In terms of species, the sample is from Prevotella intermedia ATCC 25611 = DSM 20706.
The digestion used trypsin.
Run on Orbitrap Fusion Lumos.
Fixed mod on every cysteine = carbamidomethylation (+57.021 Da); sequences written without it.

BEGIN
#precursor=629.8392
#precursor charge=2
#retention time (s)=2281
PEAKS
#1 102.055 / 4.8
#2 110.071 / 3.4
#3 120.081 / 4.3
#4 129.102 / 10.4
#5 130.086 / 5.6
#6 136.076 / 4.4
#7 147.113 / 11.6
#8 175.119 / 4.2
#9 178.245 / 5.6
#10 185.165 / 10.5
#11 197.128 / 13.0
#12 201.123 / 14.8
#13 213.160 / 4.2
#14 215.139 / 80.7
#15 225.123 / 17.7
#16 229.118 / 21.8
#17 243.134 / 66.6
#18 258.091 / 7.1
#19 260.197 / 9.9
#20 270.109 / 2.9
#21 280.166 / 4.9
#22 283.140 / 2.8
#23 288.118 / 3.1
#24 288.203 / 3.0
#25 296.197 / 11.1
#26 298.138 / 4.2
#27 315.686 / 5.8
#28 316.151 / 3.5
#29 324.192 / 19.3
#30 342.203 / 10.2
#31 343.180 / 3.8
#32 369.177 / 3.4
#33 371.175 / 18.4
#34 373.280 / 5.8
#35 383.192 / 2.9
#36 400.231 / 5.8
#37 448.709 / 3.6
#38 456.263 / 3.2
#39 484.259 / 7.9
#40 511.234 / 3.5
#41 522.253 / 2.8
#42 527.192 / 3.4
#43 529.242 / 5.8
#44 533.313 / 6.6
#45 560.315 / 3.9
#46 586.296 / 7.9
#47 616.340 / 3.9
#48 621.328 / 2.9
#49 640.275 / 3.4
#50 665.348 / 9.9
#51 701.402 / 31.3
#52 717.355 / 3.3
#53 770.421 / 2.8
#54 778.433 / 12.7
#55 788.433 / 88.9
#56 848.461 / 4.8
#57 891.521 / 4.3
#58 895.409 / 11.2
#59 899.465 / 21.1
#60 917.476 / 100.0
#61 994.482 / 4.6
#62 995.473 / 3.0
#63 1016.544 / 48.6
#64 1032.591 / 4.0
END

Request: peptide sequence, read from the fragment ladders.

The precursor appears at m/z 629.8392 with charge 2+; its neutral mass is 1257.664 Da.

With water plus a proton (19.018) as the starting point, the y ladder from the C-terminus reads:
y1 147.113: +128.095 = K
y2 260.197: +113.084 = L/I
y3 373.280: +113.083 = L/I
y4 533.313: +160.033 = C(+57.02)
y6 701.402: +168.089 = a gap consistent with A + P
y7 788.433: +87.031 = S
y8 917.476: +129.043 = E
y9 1016.544: +99.068 = V
Mass difference, last y ion to MH+: 242.13 = a gap consistent with E + L/I, or K + N

b ladder, read from the N-terminal end, beginning with a proton (1.007):
b2 243.134: +242.127 = a gap consistent with E + L/I, or K + N
b3 342.203: +99.069 = V

Result: <242.127>VES<168.089>CLLK, incomplete where a mass is shown. Each L may be isoleucine.

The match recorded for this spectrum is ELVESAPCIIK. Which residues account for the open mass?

The gap of 242.127 is EL, calculated 242.127.
The gap of 168.089 is AP, calculated 168.090.
The peptide's calculated mass is 1257.664 Da.

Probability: 99%
What each peak is: 917.476 is y8 | 788.433 is y7 | 215.139 is a2 | 243.134 is b2 | 1016.544 is y9 | 701.402 is y6 | 229.118 is int VE | 899.465 is y8-H2O | 324.192 is b3-H2O | 371.175 is int PCI | 225.123 is b2-H2O | 201.123 is int VE-CO | 147.113 is y1 | 185.165 is int LV-CO | 129.102 is y1-H2O | 342.203 is b3 | 260.197 is y2 | 484.259 is int PCII | 258.091 is int PC | 533.313 is y4 | 315.686 is y5 2+ | 373.280 is y3 | 130.086 is y1-NH3 | 102.055 is a1 | 213.160 is int LV | 298.138 is int VES-H2O | 316.151 is int VES | 288.118 is int ESA | 621.328 is precursor-NH3 2+ | 270.109 is int ESA-H2O | 770.421 is y7-H2O
Apparently also in the isolation window: AGMHADVVNVILGAHPQR [z=3] - 175.119 is y1 | 400.231 is y3 | 665.348 is y6 | 778.433 is y7 | 891.521 is y8 | 895.409 is b9 | 994.482 is b10